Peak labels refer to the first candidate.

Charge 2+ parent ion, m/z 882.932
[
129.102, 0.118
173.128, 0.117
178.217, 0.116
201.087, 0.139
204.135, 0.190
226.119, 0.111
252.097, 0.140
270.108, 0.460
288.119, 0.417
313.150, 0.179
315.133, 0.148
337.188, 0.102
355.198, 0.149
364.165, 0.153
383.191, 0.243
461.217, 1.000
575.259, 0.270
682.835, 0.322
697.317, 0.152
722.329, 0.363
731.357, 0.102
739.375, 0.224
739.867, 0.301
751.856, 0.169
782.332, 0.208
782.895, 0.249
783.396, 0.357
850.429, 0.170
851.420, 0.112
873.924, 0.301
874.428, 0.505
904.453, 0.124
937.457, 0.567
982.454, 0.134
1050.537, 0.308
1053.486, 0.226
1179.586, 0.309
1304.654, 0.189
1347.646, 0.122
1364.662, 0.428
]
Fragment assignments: 204.135 -> y2+ +GK, 364.165 -> y3+ +C(cam), 461.217 -> y4+ +P, 575.259 -> y5+ +N, 722.329 -> y6+ +F, 850.429 -> y7+ +K, 937.457 -> y8+ +S, 1050.537 -> y9+ +L, 1179.586 -> y10+ +E, 1364.662 -> y12+ +GQ, 682.835 -> y12++, 739.375 -> y13++ +I, 782.895 -> y14++ +S, 201.087 -> b2+ +EA, 288.119 -> b3+ +S, 1304.654 -> b12+, 129.102 -> y1-H2O+, 1347.646 -> y12-NH3+, 270.108 -> b3-H2O+, 383.191 -> b4-H2O+, 697.317 -> b7-H2O+, 873.924 -> precursor-H2O++, 874.428 -> precursor-NH3++, 315.133 -> int GQE, 739.867 -> y13++ isotope, 783.396 -> y14++ isotope, 851.420 -> y7+ isotope
Suggested sequence: EASIGQELSKFNPC(cam)GK (high, 99%)
Chemical formula: C75H121N21O26S; Calculated monoisotopic mass: 1763.8512 Da; Stretches of unproven order: E1-A2, G5-Q6, G15-K16

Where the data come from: Sample details: run type: standard; material: synthetic tryptic peptide pool. Fragment spectra were generated by HCD and measured on Orbitrap Fusion ETD. Material: synthetic peptides.